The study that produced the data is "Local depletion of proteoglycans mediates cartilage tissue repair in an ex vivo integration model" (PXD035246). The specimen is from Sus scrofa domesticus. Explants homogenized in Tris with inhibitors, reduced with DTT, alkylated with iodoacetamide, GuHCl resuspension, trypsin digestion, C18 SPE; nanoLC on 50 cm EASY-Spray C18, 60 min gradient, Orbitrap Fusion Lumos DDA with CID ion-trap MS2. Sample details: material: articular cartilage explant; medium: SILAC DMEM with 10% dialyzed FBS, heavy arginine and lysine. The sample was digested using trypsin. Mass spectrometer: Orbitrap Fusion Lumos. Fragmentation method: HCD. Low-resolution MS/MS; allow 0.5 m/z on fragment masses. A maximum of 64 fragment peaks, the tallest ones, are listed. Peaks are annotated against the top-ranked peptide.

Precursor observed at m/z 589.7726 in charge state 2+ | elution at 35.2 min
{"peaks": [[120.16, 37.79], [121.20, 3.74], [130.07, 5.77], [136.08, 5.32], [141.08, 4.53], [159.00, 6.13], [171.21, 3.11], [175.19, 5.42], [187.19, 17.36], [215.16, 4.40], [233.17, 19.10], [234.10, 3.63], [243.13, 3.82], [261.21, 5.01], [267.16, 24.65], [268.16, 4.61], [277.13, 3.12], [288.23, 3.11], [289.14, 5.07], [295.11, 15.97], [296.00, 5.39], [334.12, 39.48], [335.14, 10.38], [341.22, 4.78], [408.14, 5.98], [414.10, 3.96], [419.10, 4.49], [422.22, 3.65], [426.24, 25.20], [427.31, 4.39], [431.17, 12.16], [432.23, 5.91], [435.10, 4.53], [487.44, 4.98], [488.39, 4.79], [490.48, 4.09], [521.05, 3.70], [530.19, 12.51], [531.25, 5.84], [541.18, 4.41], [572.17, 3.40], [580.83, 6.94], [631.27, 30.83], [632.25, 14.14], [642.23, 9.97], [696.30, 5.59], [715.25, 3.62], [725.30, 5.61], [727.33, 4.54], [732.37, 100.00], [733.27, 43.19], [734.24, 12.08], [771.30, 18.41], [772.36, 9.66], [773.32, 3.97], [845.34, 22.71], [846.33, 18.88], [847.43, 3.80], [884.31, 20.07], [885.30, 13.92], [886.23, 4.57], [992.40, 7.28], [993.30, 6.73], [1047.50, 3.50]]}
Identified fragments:
ion	m/z
y4	426.24
y5	541.18
y6	642.23
y7	771.30
y8	884.31
y9	1047.50
b2	295.11
b2-18	277.13
a2	267.16
a6	725.30
parent-18^2+	580.83
imm Y	136.08
y4 13C	427.31
y7 13C	772.36
y8 13C	885.30
Likeliest peptide: MYLETDPSGR[+10.0083]
Est. probability: 0.85
Competing matches: nothing close
PTMs: a heavy SILAC label on R10 | Monoisotopic mass: 1177.5313 Da | Precursor error: -0.5 ppm | Matched intensity: 24% | Bonds covered: 6 of 9 | Measured neutral mass: 1177.531 Da | Residues the ladder does not order: P7-R10